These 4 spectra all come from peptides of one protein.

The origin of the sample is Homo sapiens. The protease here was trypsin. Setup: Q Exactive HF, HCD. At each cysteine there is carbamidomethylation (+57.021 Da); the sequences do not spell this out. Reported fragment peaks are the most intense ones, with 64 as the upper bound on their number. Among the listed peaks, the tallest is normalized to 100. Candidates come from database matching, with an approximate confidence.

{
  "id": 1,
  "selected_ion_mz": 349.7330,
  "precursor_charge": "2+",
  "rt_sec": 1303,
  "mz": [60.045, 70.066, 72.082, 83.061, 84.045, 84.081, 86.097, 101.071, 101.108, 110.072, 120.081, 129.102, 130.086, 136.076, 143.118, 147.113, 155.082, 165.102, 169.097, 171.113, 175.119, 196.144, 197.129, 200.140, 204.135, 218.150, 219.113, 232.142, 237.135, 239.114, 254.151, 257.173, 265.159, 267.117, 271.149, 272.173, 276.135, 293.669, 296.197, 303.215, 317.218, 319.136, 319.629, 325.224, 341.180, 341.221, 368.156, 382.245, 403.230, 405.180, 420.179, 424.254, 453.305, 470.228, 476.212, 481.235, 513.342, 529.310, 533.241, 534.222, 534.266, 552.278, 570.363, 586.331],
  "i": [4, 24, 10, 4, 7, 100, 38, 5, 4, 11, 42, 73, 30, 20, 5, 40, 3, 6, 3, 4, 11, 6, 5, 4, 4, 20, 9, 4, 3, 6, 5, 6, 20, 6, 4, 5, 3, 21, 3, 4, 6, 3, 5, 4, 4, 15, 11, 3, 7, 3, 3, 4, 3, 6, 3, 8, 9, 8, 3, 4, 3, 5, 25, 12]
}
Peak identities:
70.066  immonium P
72.082  immonium V
84.081  immonium K-NH3
101.108  a1
129.102  y1-H2O
130.086  y1-NH3
147.113  y1
169.097  b2-NH3
200.140  y2-H2O
218.150  y2
254.151  int GPV
257.173  y5^2
296.197  int PVV
317.218  y3
341.221  precursor-NH3^2
382.245  b4
513.342  y5
570.363  y6
ID: KGPVVAK, secure, 98%

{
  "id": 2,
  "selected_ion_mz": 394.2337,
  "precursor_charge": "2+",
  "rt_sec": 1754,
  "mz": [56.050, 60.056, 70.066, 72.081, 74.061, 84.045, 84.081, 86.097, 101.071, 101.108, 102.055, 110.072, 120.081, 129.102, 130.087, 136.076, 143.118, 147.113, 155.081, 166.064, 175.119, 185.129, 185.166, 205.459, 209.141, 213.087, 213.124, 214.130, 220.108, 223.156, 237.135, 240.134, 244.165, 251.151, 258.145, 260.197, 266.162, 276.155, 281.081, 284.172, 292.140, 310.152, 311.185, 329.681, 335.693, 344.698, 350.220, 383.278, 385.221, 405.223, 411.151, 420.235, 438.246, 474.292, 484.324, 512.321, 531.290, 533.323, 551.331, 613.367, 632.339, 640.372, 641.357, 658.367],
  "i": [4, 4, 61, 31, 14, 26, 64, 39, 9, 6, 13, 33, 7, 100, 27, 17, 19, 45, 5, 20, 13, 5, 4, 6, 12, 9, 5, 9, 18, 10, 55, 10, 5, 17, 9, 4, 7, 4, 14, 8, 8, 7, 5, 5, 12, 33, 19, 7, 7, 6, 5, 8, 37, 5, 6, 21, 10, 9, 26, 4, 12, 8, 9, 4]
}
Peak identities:
70.066  immonium P
72.081  immonium V
84.081  immonium K-NH3
86.097  immonium L/I
101.108  immonium K
110.072  immonium H
129.102  y1-H2O
130.087  y1-NH3
147.113  y1
155.081  int PG
209.141  a2
223.156  int HL-CO
237.135  b2
251.151  int HL
266.162  y2-H2O
284.172  y2
292.140  int PGH
344.698  y6^2
350.220  b3
405.223  int HLPG
420.235  y4-H2O
438.246  y4
551.331  y5
641.357  b6
ID: VHLPGHK, secure, 99%

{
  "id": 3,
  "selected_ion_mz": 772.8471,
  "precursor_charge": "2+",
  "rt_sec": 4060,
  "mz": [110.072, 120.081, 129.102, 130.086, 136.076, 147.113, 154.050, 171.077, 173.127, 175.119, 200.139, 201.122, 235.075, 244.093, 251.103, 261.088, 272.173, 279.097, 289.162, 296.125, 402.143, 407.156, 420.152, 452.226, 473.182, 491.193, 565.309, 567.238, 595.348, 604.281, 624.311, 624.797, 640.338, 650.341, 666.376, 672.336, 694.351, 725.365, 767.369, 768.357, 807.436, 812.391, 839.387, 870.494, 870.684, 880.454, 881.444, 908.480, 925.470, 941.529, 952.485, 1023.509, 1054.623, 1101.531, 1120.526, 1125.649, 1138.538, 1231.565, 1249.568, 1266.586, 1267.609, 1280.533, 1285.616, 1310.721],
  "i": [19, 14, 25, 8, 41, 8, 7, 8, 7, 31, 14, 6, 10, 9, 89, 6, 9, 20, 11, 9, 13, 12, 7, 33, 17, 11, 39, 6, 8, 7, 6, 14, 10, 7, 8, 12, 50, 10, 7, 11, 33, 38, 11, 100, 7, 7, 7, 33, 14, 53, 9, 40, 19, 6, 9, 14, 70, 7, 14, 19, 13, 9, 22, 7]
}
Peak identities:
136.076  immonium Y
175.119  y1
244.093  int QD
251.103  a2
261.088  b2-H2O
279.097  b2
289.162  y2
407.156  b3
452.226  y3
565.309  y4
624.797  y10-H2O^2
694.351  y5
807.436  y6
908.480  y7
1023.509  y8
1120.526  y9-H2O
1138.538  y9
1249.568  y10-NH3
1266.586  y10
ID: DYQDDTLELYNR, secure, 99%

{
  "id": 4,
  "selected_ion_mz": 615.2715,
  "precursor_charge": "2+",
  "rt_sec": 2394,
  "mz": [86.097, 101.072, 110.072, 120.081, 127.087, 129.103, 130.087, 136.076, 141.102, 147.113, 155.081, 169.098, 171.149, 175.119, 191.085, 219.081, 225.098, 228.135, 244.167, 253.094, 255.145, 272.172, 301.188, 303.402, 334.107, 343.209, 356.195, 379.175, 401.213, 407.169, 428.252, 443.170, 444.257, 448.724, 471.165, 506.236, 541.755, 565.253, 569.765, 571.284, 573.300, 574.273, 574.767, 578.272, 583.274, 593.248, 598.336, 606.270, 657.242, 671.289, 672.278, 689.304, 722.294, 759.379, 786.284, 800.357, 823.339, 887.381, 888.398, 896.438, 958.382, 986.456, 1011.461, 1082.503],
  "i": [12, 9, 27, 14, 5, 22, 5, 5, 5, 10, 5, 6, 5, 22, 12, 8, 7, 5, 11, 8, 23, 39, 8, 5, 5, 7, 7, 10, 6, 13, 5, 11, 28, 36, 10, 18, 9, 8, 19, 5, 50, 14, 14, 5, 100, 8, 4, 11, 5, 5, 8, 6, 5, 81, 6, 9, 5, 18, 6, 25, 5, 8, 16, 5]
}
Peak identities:
110.072  immonium H
141.102  int AP-CO
155.081  b2-CH4SO
169.098  int AP
175.119  y1
191.085  a2
219.081  b2
225.098  int DH-CO
253.094  int DH
255.145  y2-NH3
272.172  y2
334.107  b3
343.209  y3
407.169  b4-CH4SO
443.170  a4
444.257  y4
448.724  y7^2
471.165  b4
506.236  y8^2
541.755  y9^2
573.300  y5
583.274  precursor-CH4SO^2
593.248  b5-CH4SO
606.270  precursor-H2O^2
657.242  b5
722.294  b6-CH4SO
759.379  y6
786.284  b6
823.339  b7-CH4SO
896.438  y7
958.382  b8
1011.461  y8
1082.503  y9
ID: M(ox)ADHWETAPR, secure, 99%

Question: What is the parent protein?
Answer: YLP motif-containing protein 1 (YLPM1, P49750).